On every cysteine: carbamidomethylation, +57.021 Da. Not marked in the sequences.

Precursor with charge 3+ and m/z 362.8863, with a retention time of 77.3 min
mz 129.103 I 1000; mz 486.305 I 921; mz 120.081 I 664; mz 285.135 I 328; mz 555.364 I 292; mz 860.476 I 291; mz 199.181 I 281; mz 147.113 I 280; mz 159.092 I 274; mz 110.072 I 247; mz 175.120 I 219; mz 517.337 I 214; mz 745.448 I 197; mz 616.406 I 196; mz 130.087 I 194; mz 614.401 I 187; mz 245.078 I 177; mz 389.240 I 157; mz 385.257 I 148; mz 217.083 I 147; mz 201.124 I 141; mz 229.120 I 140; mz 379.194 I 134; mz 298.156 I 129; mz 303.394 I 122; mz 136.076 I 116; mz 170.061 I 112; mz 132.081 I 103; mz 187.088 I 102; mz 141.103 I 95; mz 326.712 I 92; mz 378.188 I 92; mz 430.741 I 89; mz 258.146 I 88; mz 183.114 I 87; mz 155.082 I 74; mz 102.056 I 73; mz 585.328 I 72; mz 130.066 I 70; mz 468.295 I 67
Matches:
1) LLDEVKIEK (0.99)
Precursor error: +3.5 ppm
Matched intensity: 36%
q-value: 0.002
Taxon: Drosophila melanogaster
Measured neutral mass: 1085.637 Da
Peaks accounted for: {"147.113": "y1", "389.240": "y3", "517.337": "y4", "616.406": "y5", "745.448": "y6", "860.476": "y7", "430.741": "y7^2", "129.103": "y1-H2O", "130.087": "y1-NH3", "258.146": "y2-H2O", "199.181": "a2", "102.056": "Imm-E"}

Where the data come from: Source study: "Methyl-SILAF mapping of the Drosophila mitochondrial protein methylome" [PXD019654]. Source species: Drosophila melanogaster. The digest was prepared with trypsin. The spectra were recorded with HCD fragmentation.